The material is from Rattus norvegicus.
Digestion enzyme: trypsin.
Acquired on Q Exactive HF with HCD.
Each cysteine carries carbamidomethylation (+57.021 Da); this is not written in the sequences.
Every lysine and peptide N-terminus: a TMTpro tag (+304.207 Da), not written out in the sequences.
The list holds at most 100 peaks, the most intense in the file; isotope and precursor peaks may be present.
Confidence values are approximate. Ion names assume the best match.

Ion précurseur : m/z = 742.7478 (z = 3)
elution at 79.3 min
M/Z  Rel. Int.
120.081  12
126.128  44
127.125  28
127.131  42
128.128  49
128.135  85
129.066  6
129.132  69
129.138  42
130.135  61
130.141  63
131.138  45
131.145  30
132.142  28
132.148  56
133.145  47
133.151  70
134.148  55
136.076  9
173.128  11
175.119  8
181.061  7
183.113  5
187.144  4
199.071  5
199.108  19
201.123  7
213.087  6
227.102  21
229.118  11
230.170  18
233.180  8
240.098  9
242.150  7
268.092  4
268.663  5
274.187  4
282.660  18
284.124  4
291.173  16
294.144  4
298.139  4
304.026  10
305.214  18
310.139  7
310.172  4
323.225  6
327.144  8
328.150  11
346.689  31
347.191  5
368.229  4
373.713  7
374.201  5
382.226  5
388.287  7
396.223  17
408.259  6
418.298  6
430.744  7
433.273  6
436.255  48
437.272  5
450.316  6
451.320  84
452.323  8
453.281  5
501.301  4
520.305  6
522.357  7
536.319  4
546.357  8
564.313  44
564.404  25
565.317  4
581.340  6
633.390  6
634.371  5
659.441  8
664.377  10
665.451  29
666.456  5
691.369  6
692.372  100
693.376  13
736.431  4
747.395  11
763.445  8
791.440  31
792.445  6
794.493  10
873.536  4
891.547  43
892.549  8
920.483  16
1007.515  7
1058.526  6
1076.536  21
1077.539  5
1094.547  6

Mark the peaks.
b3 = 692.37, reporter = 128.14, y1 = 451.32, reporter = 133.15, reporter = 129.13, reporter = 130.14, reporter = 130.14, reporter = 132.15, reporter = 134.15, reporter = 128.13, b1 = 436.26, reporter = 133.15, reporter = 131.14, reporter = 126.13, b2 = 564.31, y5 = 891.55, reporter = 129.14, reporter = 127.13, b4 = 791.44, reporter = 131.15, y3 = 665.45, reporter = 132.14, reporter = 127.13, y2 = 564.40, b7-H2O = 1076.54, internal-PE = 227.10, internal-PE-CO = 199.11, whole tag = 305.21, b5 = 920.48, b3 isotope = 693.38, internal-SL-CO = 173.13, internal-VE = 229.12, internal-PET = 328.15, a3 = 664.38, y4 = 794.49, a4 = 763.45, y1 isotope = 452.32, y5 isotope = 892.55, internal-SL = 201.12, internal-PET-H2O = 310.14, internal-LQ = 242.15, b6 = 1007.52, a1 = 408.26, b4 isotope = 792.45, b7 = 1094.55, internal-SL-H2O = 183.11, b7-H2O isotope = 1077.54, y3 isotope = 666.46, y5-H2O^2 = 437.27, b2 isotope = 565.32, y6-H2O^2 = 501.30, y5-H2O = 873.54, a2 = 536.32

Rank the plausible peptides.
- MQQVESSLQPETLK [near certain]